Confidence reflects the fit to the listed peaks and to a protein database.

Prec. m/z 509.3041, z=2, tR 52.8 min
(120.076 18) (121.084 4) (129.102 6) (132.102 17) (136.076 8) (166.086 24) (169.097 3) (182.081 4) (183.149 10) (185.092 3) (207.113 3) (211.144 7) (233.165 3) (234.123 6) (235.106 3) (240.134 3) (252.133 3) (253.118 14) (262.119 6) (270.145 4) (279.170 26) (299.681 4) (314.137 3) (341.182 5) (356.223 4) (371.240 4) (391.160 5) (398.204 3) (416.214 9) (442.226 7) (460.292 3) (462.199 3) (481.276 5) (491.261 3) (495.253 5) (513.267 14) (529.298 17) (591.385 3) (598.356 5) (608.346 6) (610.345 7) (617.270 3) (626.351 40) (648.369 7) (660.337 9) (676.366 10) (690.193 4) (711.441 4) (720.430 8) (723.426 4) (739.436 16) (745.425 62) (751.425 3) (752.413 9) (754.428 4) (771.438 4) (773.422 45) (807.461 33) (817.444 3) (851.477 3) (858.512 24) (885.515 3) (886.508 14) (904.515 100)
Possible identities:
1. LPSEKAIFL (99%)
Modifications: none
Elemental formula: C49H80N10O13
Error: +3.0 ppm
Share of listed intensity explained: 49%
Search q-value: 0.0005
Residues whose order the peaks leave open: K5-A6
Annotation: y8 (904.515) | b6 (626.351) | y7 (807.461) | y2 (279.170) | a8 (858.512) | y1 (132.102) | b7 (739.436) | int PSEKA (513.267) | b8 (886.508) | a2 (183.149) | int SEKA (416.214) | y6 (720.430) | b2 (211.144) | b6-H2O (608.346) | a6 (598.356) | a7 (711.441) | y5 (591.385) | int PSE (314.137) | int PS (185.092) | int KAIF (460.292)

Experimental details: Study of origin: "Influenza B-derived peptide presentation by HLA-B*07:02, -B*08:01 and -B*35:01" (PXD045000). The origin of the sample is Homo sapiens. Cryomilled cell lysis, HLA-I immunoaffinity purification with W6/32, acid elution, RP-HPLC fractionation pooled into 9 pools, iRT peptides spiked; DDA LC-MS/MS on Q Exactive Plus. Sample details: strain: C1R.B*35:01; material: B-lymphoblastoid cells; genotype: transfected with HLA-B*35:01; treatment: uninfected; extract: HLA class I peptides immunopurified with W6/32 antibody; fraction: pool 7. Protease digestion: not performed.